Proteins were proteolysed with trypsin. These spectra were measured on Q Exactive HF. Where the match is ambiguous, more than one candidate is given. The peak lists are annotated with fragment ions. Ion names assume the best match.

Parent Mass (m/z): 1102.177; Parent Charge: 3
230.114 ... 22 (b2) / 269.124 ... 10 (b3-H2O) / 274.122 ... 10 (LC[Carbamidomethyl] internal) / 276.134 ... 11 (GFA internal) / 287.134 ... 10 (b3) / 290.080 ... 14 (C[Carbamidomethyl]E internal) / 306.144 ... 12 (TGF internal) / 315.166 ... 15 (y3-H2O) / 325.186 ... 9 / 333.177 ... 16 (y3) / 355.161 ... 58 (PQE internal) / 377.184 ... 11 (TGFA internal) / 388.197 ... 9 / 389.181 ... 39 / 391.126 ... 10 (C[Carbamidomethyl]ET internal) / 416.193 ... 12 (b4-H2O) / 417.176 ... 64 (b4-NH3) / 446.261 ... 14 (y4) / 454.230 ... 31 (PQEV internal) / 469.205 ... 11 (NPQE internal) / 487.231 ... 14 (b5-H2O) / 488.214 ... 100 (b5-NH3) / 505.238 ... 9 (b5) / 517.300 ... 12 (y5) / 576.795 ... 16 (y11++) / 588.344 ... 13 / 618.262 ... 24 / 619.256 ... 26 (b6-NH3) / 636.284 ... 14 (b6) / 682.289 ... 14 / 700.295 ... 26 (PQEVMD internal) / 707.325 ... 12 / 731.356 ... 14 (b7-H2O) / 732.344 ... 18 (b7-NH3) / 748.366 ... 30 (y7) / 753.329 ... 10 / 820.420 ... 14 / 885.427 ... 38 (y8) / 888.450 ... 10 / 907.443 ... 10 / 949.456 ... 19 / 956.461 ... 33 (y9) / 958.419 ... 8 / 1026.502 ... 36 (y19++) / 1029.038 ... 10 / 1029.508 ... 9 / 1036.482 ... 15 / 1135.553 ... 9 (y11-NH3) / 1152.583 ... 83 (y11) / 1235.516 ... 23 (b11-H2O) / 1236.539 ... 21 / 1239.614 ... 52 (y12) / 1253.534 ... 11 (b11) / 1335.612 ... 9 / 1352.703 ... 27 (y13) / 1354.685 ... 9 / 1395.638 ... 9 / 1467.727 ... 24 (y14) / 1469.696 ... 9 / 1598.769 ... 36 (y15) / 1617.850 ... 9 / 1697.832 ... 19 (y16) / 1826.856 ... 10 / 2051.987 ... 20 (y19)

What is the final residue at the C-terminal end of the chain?
K, that is, lysine.

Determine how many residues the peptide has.
Length: 30 residues.

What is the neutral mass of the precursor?
(m/z − 1.00728) × 3 = 3303.509 Da.

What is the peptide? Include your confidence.
QTGFAMLC[Carbamidomethyl]ETNPQEVMDLSPVAHC[Carbamidomethyl]AALEGK - 99%

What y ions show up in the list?
y3, y4, y5, y7, y8, y9, y11, y12, y13, y14, y15, y16 and y19.

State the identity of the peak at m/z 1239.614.
You are looking at y12 at m/z 1239.614, which corresponds to the last 12 residues (SPVAHCAALEGK), charge 1+.